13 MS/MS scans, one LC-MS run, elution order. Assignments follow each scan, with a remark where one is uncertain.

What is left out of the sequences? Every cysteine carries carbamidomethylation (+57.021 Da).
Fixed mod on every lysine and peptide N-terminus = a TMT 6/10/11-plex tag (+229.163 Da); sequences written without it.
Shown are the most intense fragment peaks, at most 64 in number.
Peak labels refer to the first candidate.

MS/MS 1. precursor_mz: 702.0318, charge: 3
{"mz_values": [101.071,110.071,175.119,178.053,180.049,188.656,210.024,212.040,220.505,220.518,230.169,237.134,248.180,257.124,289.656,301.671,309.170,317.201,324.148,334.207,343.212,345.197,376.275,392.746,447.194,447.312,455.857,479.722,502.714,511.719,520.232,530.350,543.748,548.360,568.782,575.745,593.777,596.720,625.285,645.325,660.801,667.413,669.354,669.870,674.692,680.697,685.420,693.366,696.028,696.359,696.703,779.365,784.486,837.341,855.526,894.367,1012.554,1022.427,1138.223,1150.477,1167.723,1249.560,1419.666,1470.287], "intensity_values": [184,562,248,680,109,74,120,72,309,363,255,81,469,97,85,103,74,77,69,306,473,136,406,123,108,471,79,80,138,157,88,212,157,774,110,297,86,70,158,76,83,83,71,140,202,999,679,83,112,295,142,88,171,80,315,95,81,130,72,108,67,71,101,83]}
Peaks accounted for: no assignments
Best candidate: not identified
Measured neutral mass: 2103.074 Da

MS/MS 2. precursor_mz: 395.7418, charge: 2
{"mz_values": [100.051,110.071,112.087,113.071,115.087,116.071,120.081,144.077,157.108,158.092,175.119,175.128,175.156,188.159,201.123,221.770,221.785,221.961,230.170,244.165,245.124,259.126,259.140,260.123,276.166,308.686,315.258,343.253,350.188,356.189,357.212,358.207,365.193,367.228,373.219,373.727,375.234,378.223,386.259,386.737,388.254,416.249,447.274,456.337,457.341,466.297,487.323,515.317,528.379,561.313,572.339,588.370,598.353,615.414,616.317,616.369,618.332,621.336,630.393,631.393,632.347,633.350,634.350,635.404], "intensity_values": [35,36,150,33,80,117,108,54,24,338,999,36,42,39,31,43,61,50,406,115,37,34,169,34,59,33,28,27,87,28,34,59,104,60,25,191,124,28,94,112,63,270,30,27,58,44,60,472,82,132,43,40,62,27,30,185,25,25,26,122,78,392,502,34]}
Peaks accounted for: no assignments
Best candidate: no reliable match
Measured neutral mass: 789.469 Da

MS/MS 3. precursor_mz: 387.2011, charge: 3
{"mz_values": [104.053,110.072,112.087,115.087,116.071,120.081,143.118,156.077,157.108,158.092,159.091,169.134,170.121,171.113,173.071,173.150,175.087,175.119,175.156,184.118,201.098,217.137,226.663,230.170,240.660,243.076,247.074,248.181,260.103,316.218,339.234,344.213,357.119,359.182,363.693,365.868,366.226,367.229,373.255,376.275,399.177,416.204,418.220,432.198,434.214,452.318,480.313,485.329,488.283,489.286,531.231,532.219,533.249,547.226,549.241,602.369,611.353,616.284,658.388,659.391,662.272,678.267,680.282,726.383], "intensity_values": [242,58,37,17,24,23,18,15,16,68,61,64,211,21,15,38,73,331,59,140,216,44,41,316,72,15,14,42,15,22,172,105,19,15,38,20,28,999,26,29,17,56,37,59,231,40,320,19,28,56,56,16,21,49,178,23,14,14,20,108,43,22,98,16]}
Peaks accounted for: 175.119 y1 +R, 418.220 y3 +GW, 533.249 y4 +D, 680.282 y5 +M(ox), 367.229 b1 +H, 184.118 b1++, 480.313 b2 +L, 240.660 b2++, 157.108 y1-H2O, 158.092 y1-NH3, 201.098 y3-NH3++, 616.284 y5-CH4SO, 662.272 y5-H2O, 339.234 a1, 452.318 a2, 365.868 precursor-CH4SO+++, 104.053 imm M, 110.072 imm H, 112.087 imm R-NH3, 159.091 imm W, 230.170 cleaved tag
Best candidate: HLM(ox)DGWR (long shot)
Measured neutral mass: 1158.581 Da

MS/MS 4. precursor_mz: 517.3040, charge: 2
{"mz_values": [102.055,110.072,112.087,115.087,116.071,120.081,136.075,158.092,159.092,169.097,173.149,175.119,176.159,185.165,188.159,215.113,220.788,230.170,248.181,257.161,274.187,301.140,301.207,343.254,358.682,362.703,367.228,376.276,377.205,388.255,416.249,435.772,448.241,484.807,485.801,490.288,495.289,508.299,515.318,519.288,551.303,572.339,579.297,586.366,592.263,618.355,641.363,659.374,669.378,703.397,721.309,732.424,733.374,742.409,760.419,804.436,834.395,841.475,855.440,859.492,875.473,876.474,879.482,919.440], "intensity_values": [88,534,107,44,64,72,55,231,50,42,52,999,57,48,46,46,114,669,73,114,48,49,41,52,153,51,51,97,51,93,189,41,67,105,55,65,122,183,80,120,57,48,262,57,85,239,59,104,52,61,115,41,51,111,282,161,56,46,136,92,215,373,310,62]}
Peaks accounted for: 175.119 y1 +R, 274.187 y2 +V, 519.288 y5 +GST, 618.355 y6 +V, 416.249 b1 +W, 515.318 b2 +V, 572.339 b3 +G, 659.374 b4 +S, 760.419 b5 +T, 859.492 b6 +V, 158.092 y1-NH3, 257.161 y2-NH3, 641.363 b4-H2O, 742.409 b5-H2O, 841.475 b6-H2O, 388.255 a1, 732.424 a5, 508.299 precursor-H2O++, 112.087 imm R-NH3, 159.092 imm W, 230.170 cleaved tag
Best candidate: WVGSTVR (likely)
Measured neutral mass: 1032.593 Da

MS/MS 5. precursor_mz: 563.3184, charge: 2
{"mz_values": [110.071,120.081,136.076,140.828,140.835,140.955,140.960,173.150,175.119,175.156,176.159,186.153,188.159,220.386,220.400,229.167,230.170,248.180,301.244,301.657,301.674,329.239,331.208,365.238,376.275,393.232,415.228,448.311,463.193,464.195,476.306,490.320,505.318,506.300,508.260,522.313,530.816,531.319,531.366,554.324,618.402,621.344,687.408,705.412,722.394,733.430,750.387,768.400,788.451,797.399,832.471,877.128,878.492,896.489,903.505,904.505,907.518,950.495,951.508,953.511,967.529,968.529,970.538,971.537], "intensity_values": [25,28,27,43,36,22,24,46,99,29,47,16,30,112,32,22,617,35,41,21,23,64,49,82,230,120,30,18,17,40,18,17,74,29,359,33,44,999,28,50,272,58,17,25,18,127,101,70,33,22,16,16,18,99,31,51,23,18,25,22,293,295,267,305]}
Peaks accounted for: 175.119 y1 +R, 797.399 y7, 329.239 b1 +V, 476.306 b2 +F, 705.412 b5 +AGT, 951.508 b7 +M(ox)V, 687.408 b5-H2O, 788.451 b6-CH4SO, 301.244 a1, 448.311 a2, 531.319 precursor-CH4SO++, 120.081 imm F, 230.170 cleaved tag
Best candidate: VFAGTM(ox)VR (toss-up)
Measured neutral mass: 1124.622 Da

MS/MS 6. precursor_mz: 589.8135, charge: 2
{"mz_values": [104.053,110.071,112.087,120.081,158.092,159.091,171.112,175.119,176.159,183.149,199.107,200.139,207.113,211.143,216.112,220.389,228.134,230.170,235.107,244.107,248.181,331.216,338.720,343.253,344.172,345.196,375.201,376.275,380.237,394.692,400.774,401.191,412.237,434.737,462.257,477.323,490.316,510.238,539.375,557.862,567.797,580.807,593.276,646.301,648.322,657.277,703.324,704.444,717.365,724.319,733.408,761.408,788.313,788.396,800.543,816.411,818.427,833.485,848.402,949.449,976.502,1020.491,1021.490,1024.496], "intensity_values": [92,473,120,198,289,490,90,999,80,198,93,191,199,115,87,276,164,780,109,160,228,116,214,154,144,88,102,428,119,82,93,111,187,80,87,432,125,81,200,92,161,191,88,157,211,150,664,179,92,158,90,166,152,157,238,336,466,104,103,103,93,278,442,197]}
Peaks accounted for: 175.119 y1 +R, 717.365 y6, 848.402 y7 +M, 331.216 b1 +T, 462.257 b2 +M, 648.322 b4 +EG, 761.408 b5 +L, 818.427 b6 +G, 158.092 y1-NH3, 344.172 y2-NH3, 401.191 y3-NH3, 733.408 a5, 580.807 precursor-H2O++, 228.134 int(GLG), 104.053 imm M, 112.087 imm R-NH3, 159.091 imm W, 230.170 cleaved tag
Best candidate: TMEGLGWR (very likely)
Bonds covered: 6 of 7; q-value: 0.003; Measured neutral mass: 1177.612 Da; Stretches of unproven order: E3-G4

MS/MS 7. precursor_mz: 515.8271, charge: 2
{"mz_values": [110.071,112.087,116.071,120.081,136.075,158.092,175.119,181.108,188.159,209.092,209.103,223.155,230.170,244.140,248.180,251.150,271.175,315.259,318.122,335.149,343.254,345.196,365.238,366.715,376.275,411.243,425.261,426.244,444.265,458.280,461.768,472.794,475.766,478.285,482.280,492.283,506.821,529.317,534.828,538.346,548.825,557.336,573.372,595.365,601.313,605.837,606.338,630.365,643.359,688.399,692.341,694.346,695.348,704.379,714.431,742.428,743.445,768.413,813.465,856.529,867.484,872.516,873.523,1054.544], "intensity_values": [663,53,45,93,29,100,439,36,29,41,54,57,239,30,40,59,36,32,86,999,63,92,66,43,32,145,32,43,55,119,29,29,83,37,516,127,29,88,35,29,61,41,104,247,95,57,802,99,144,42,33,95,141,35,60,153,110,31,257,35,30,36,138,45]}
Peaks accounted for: 175.119 y1 +R, 573.372 y5, 688.399 y6 +D, 343.254 b1 +I, 458.280 b2 +D, 529.317 b3 +A, 630.365 b4 +T, 743.445 b5 +I, 856.529 b6 +L, 158.092 y1-NH3, 271.175 y2-NH3, 315.259 a1, 506.821 precursor-H2O++, 112.087 imm R-NH3, 230.170 cleaved tag
Best candidate: IDATILR (likely)
Measured neutral mass: 1029.640 Da

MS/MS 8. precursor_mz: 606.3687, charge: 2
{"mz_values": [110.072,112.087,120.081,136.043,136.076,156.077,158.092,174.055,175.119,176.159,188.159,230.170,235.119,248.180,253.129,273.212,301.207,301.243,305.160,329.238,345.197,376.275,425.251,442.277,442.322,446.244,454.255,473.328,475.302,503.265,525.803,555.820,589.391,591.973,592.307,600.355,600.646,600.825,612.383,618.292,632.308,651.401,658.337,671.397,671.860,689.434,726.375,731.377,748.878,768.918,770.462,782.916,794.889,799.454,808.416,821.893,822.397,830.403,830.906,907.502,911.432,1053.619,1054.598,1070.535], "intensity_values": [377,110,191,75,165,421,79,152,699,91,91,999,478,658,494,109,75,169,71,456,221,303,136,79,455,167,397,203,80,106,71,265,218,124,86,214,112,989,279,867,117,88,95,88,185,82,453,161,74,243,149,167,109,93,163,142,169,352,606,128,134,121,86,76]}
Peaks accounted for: 175.119 y1 +R, 442.277 y4 +PGL, 612.383 y6 +AV, 301.207 b1 +A, 600.355 b4 +ALD, 671.397 b5 +A, 770.462 b6 +V, 158.092 y1-NH3, 425.251 y4-NH3, 273.212 a1, 112.087 imm R-NH3, 230.170 cleaved tag
Best candidate: AALDAVPGLR (likely)
Measured neutral mass: 1210.723 Da

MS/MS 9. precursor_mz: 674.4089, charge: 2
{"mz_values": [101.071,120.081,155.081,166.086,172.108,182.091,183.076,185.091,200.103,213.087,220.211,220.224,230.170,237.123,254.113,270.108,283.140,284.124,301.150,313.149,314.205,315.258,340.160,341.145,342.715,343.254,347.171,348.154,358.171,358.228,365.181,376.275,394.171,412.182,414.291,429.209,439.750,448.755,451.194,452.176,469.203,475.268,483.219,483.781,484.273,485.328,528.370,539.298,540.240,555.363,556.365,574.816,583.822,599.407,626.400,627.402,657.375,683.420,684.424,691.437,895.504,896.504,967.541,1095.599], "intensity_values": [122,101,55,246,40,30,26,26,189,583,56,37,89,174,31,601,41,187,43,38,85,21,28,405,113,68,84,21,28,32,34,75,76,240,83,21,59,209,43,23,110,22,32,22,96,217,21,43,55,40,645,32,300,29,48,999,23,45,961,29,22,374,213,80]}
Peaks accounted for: no assignments
Best candidate: not identified
Measured neutral mass: 1346.803 Da

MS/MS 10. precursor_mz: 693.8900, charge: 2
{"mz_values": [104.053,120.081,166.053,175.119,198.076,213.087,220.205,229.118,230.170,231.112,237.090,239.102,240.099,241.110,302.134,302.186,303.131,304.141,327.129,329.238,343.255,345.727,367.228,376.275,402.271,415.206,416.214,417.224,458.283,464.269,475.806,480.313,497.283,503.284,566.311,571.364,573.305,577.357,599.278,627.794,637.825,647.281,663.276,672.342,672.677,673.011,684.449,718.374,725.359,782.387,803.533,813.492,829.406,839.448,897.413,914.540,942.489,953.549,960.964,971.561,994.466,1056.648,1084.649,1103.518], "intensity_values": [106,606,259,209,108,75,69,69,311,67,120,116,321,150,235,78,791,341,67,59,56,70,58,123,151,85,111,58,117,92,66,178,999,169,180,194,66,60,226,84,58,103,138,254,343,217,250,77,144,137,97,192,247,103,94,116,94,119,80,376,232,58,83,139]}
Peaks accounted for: no assignments
Best candidate: unknown
Measured neutral mass: 1385.765 Da

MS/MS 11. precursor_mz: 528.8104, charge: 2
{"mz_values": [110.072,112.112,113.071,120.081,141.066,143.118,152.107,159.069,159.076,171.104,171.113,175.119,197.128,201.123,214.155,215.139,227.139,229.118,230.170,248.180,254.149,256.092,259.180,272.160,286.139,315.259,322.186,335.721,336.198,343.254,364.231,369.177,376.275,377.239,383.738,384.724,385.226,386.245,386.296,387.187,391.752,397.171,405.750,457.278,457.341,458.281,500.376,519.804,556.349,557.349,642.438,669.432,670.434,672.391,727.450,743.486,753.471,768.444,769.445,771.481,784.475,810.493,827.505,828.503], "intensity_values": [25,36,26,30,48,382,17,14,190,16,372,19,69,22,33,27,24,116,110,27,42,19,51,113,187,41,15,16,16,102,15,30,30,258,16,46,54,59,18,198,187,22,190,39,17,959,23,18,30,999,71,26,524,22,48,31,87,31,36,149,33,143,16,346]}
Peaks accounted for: no assignments
Best candidate: no confident match
Measured neutral mass: 1055.606 Da

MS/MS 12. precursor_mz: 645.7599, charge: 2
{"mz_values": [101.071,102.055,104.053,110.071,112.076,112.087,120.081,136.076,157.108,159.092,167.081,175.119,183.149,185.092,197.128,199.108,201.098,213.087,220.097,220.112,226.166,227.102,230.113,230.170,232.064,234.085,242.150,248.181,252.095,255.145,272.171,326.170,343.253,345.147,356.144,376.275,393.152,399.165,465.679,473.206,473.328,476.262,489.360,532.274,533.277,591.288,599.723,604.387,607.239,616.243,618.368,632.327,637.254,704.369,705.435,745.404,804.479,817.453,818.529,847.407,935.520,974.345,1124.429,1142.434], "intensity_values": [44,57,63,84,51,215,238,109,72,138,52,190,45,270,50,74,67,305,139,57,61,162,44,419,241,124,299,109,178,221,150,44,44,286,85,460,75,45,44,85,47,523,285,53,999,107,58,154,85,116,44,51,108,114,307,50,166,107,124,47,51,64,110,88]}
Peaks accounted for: no assignments
Best candidate: unidentified
Measured neutral mass: 1289.505 Da

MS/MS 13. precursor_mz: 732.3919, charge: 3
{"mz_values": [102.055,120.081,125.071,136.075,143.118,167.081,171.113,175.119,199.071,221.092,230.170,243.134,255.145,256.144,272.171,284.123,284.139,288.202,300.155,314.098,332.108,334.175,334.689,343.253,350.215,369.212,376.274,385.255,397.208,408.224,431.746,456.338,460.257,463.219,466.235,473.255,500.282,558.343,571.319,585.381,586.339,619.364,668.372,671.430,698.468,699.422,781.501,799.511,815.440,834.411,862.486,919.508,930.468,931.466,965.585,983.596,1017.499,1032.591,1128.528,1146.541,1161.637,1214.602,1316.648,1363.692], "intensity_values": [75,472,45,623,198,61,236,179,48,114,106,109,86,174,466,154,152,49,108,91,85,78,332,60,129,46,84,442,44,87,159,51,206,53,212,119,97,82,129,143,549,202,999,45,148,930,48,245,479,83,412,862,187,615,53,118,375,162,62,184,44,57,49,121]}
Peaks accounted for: no assignments
Best candidate: not identified
Measured neutral mass: 2194.154 Da
Several fragments fit a peptide of similar m/z: LIEITPSPWPGMTQELR, charge 3, m/z 733.07; its peaks: 175.119 y1, 288.202 y2, 456.338 b2, 585.381 b3, 698.468 b4, 799.511 b5, 834.411 y7, 931.466 y8, 983.596 b7, 1214.602 y10

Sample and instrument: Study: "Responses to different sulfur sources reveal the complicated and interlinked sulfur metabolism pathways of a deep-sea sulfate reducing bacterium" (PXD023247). This one is from Oceanidesulfovibrio marinus. Sample conditions: run type: fraction series; strain: CS1; material: cells. Proteins were cut into peptides with trypsin. The spectra come from Q Exactive Plus, and fragmentation was by HCD.